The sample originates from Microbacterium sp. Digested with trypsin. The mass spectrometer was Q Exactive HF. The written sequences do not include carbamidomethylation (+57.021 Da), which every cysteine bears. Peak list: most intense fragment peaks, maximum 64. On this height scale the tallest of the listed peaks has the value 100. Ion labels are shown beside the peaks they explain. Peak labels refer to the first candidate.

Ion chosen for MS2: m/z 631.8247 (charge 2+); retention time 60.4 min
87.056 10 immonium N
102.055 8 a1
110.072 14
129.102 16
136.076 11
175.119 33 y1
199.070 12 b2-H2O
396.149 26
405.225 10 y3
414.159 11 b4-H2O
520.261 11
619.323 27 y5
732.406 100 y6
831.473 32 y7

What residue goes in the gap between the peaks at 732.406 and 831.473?
The residue matching the gap of 99.067 is valine (V), residue mass 99.068.

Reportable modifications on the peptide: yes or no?
No, none.

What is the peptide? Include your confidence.
ESNTVLVDVMR
Confidence in the match: 99%

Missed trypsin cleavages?
Count: 0.

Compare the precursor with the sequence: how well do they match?
The theoretical value, m/z 631.8241, yields a relative error of +1.0 ppm.

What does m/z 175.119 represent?
The ion observed at m/z 175.119 is y1. It represents the last residue (R), charge 1+.

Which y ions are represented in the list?
y1, y3, y5, y6 and y7.